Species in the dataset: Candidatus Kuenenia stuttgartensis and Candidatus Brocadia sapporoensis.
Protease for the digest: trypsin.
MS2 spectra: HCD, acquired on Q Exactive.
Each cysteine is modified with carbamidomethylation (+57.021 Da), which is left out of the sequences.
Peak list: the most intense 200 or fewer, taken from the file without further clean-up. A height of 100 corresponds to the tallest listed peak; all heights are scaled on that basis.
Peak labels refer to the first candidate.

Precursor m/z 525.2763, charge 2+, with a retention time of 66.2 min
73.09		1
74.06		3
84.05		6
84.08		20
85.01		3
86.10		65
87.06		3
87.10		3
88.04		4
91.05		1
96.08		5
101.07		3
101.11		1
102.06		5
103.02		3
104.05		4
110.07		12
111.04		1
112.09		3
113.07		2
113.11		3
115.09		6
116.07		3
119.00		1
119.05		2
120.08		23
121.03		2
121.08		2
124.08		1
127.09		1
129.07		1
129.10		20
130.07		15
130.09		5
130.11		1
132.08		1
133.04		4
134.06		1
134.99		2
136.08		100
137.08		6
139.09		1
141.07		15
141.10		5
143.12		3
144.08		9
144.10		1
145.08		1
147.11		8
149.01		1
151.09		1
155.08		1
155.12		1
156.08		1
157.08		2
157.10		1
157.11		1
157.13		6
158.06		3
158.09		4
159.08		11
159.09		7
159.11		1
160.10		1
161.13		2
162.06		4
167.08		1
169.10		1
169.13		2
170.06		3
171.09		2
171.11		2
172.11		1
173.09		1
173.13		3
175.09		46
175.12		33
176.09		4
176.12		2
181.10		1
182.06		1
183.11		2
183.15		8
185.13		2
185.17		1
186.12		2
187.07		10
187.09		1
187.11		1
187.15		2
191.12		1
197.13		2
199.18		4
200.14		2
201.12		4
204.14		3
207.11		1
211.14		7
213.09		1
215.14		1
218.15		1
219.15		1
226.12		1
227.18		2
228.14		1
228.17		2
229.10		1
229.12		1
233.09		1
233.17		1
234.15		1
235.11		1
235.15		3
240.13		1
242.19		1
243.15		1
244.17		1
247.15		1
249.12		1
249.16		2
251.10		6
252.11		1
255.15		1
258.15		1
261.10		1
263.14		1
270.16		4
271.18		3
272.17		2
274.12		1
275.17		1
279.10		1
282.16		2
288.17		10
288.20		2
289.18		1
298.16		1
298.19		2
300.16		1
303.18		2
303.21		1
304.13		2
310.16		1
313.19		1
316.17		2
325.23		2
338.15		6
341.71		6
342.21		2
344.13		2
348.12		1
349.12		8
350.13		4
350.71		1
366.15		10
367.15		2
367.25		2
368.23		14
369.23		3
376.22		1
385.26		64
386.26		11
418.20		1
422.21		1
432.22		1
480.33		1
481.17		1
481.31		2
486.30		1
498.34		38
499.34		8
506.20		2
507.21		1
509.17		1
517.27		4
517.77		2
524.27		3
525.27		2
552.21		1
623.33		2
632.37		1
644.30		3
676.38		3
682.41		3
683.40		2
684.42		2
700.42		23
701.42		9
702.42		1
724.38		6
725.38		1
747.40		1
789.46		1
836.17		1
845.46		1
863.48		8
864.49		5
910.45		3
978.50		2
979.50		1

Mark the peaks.
136.08,imm Y
86.10,imm L/I
385.26,y3
498.34,y4
175.12,y1
700.42,y5
368.23,y3-NH3
386.26,y3 isotope
159.08,a2
187.07,b2
366.15,YW(ox) internal
288.17,W(ox)I-CO internal
701.42,y5 isotope
863.48,y6
499.34,y4 isotope
183.15,IP-CO internal
159.09,imm W
211.14,IP internal
137.08,imm Y isotope
338.15,YW(ox)-CO internal
251.10,DY-CO internal
864.49,y6 isotope
158.09,y1-NH3
350.13,b3
88.04,imm D
112.09,imm R-NH3
87.10,imm L/I isotope
271.18,y2-NH3
369.23,y3-NH3 isotope
288.20,y2
978.50,y7
481.31,y4-NH3
367.25,y3-H2O
316.17,W(ox)I internal
176.12,y1 isotope
367.15,YW(ox) internal isotope
525.27,precursor++
552.21,b4
157.11,y1-H2O
289.18,W(ox)I-CO internal isotope
279.10,DY internal
350.71,y5++
979.50,y7 isotope
481.17,DYW(ox) internal
252.11,DY-CO internal isotope
480.33,y4-H2O
160.10,imm W isotope
702.42,y5 2nd isotope

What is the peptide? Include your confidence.
ADYW(ox)IPIR
Posterior probability: 90%
Next best: nothing close